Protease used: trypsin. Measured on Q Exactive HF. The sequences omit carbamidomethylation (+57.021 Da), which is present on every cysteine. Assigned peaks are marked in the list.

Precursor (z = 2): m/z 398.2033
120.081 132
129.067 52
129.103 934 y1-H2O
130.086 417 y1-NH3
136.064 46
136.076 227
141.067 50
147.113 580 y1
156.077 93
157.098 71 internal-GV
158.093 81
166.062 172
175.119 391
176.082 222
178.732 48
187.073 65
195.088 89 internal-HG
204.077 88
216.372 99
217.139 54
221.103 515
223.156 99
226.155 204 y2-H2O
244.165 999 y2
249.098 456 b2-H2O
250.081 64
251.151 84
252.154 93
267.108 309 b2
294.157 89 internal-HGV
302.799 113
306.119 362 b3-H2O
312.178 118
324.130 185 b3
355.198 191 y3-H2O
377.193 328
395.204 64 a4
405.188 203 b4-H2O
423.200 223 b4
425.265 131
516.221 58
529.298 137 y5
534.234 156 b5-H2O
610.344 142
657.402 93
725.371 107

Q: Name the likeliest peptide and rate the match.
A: EHGVEPK
Match confidence: 99%
Lower-ranked matches: -

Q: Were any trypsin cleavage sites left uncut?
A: None present.

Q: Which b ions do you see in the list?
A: b2, b3 and b4.

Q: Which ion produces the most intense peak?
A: The identity of the m/z 244.165 peak is y2: the last 2 residues (PK), charge 1+.

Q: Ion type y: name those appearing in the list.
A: y1, y2 and y5.